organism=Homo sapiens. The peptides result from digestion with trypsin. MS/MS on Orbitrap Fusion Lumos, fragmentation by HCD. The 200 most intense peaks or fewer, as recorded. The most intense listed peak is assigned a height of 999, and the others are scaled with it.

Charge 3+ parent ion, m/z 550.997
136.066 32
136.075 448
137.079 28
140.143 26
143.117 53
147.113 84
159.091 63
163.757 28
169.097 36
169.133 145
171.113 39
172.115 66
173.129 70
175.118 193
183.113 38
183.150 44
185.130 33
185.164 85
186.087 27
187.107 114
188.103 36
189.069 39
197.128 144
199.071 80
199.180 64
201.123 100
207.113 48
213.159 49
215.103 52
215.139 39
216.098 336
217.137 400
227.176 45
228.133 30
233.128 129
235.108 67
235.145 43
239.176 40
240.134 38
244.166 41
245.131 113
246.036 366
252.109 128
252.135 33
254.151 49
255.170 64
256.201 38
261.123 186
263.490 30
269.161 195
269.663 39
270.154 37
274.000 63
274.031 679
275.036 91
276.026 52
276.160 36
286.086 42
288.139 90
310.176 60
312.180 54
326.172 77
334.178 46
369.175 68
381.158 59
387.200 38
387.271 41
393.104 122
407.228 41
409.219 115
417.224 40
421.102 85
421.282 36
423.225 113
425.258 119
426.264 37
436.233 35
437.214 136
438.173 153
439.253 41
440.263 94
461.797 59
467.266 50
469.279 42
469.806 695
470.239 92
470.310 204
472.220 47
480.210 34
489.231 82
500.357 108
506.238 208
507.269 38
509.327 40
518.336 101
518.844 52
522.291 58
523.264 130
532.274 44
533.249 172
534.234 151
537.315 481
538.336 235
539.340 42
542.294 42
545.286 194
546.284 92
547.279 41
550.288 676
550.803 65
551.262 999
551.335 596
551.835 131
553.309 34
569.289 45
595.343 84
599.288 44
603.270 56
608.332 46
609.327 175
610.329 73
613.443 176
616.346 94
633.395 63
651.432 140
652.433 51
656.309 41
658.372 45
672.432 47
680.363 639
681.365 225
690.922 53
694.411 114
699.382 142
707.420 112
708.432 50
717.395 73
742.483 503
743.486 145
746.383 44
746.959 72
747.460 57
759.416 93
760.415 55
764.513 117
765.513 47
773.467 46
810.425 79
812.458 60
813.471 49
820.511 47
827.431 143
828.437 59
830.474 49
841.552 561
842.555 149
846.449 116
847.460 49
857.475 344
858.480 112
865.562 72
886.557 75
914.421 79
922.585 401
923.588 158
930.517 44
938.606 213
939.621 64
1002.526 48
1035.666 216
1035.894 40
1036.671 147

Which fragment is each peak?
175.118 [y1+] | 188.103 [a2+] | 199.071 [b2-NH3+] | 216.098 [b2+] | 312.180 [y2+] | 369.175 [b4-NH3+] | 425.258 [y3+] | 426.264 [y3+ isotope] | 461.797 [y8++] | 509.327 [y9-H2O++] | 518.336 [y9++] | 599.288 [b6-NH3+] | 633.395 [y11++] | 651.432 [y5+] | 652.433 [y5+ isotope] | 764.513 [y6+] | 765.513 [y6+ isotope] | 865.562 [y7+] | 922.585 [y8+] | 923.588 [y8+ isotope] | 1035.666 [y9+] | 1036.671 [y9+ isotope]

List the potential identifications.
TNLGMVLGTLILLHR
Match confidence: 99%
Other candidates: nothing close

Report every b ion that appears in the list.
b2.

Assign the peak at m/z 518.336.
Identity of m/z 518.336: y9++ - the last 9 residues (LGTLILLHR), charge 2+.

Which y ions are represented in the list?
y1, y2, y3, y5, y6, y7, y8, y9 and y11.